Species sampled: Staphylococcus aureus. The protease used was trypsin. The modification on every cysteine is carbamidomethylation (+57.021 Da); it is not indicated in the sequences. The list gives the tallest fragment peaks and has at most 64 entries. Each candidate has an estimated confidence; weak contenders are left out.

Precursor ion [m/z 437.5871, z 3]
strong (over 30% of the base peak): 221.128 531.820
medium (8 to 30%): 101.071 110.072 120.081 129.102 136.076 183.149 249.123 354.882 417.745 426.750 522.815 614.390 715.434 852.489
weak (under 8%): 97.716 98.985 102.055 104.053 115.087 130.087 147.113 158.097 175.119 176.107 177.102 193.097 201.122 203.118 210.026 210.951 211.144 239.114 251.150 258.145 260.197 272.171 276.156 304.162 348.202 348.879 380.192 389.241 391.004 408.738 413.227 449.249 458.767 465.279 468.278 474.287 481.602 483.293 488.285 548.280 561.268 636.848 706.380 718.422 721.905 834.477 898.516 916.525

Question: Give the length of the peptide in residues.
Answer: It has 11 residues.

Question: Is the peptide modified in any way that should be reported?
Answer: No, nothing to report.

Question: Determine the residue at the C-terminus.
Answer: Lysine, symbol K.

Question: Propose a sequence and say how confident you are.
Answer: TFPLHTPKIEK - 99%

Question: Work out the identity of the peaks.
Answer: [(147.113, "y1 +K"), (276.156, "y2 +E"), (389.241, "y3 +I"), (614.390, "y5 +PK"), (715.434, "y6 +T"), (852.489, "y7 +H"), (426.750, "y7 2+"), (483.293, "y8 2+ +L"), (531.820, "y9 2+ +P"), (354.882, "y9 3+"), (249.123, "b2 +TF"), (129.102, "y1-H2O"), (130.087, "y1-NH3"), (258.145, "y2-H2O"), (834.477, "y7-H2O"), (417.745, "y7-H2O 2+"), (474.287, "y8-H2O 2+"), (522.815, "y9-H2O 2+"), (221.128, "a2"), (183.149, "int PL-CO"), (211.144, "int PL"), (239.114, "int HT"), (251.150, "int LH"), (348.202, "int PLH"), (449.249, "int PLHT"), (468.278, "int PKIE"), (102.055, "imm. E"), (110.072, "imm. H"), (120.081, "imm. F")]